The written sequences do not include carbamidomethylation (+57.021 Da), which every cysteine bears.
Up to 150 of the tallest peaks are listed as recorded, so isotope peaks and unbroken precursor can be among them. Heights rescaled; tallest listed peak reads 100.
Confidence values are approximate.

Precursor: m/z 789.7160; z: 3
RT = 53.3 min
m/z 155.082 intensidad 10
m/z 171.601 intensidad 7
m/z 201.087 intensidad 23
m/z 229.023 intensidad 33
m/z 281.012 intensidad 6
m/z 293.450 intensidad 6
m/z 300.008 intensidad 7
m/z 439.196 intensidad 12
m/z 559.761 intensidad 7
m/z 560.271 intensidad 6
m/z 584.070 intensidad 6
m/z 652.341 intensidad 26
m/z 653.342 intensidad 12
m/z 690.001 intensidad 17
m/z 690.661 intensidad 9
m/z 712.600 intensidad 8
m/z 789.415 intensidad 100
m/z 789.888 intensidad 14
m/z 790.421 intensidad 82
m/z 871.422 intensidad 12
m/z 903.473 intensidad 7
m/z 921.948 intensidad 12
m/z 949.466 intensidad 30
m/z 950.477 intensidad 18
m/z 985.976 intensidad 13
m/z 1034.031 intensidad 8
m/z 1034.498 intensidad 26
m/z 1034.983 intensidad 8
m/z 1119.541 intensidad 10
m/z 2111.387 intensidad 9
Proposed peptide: AEVPGATGGDSPHLQ(deam)PAEPPGEPR [0.75] / anything else [0.25]
Identified fragments: 155.082 int(PG), 201.087 b(2), 652.341 y(6), 653.342 y(6) 13C, 690.001 y(21)+++, 871.422 y(17)++, 921.948 y(18)++, 949.466 y(9), 950.477 y(9) 13C, 985.976 y(20)++, 1034.498 y(21)++

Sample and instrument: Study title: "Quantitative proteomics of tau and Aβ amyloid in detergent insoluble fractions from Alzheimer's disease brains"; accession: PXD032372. The sample derives from Homo sapiens. Recorded for this sample: material: frontal cortex; clinical group: Alzheimer's disease. Proteins were cut into peptides with trypsin. Instrument: Orbitrap Eclipse, HCD.